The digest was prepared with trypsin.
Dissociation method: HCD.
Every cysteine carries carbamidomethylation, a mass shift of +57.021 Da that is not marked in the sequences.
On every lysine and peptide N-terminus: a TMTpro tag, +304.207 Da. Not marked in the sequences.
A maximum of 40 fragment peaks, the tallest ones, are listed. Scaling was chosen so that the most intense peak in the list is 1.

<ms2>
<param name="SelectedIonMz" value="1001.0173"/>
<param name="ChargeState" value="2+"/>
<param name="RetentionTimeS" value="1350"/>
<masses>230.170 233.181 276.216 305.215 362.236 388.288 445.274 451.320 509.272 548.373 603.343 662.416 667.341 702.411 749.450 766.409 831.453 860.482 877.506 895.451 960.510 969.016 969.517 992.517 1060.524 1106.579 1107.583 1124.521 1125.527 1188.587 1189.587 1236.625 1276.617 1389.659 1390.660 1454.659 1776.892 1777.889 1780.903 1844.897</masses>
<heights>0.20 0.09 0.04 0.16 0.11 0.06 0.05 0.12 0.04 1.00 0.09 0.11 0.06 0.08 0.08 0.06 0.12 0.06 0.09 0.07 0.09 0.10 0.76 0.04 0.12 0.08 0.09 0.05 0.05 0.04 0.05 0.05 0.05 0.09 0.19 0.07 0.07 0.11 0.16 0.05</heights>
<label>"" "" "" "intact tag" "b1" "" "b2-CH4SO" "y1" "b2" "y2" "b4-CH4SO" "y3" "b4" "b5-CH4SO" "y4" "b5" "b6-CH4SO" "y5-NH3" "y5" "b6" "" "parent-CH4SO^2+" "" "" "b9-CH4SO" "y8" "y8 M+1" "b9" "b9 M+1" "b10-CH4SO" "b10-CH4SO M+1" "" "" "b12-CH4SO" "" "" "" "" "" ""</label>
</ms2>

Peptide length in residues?
Number of residues: 14.

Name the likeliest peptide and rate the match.
1) GM(ox)GTVEGGDQSNPK (prob. 99%)

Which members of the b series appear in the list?
b1, b2, b4, b5, b6 and b9.

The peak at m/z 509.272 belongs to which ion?
It is b2 at m/z 509.272: the first 2 residues (GM), charge 1+.

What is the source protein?
Treacle protein (TCOF1, Q13428, Homo sapiens), residues 1424 to 1437.

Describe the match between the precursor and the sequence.
The error is +3.5 ppm, given a calculated m/z of 1001.0138.